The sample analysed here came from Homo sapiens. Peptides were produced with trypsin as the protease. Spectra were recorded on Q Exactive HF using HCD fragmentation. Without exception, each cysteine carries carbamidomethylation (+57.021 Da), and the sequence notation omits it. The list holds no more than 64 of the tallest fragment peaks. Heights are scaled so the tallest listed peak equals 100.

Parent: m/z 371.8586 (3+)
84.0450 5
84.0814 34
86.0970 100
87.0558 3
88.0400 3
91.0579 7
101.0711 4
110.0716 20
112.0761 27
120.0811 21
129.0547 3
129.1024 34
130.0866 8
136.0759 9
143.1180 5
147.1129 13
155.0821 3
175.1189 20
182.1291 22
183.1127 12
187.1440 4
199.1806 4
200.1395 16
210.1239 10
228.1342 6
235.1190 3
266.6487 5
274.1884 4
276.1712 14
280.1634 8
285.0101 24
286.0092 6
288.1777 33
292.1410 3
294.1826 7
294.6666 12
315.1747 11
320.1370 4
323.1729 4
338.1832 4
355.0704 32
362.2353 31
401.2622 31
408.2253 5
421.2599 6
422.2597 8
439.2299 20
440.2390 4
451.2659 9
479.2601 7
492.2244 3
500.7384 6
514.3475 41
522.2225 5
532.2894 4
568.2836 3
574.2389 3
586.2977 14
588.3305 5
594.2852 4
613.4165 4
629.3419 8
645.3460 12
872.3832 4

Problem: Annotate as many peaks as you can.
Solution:
147.1129,y1 +K
294.1826,y2 +F
408.2253,y3 +N
479.2601,y4 +A
594.2852,y5 +D
872.3832,y7 +DY
500.7384,y8²⁺ +K
129.1024,y1-H2O
130.0866,y1-NH3
276.1712,y2-H2O
492.2244,y8-NH3²⁺
522.2225,internal KDYD
84.0814,Imm-K-NH3
86.0970,Imm-L/I
87.0558,Imm-N
88.0400,Imm-D
120.0811,Imm-F
136.0759,Imm-Y

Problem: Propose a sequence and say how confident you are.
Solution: IKDYDANFK
How sure: 0.99
Not ruled out: none found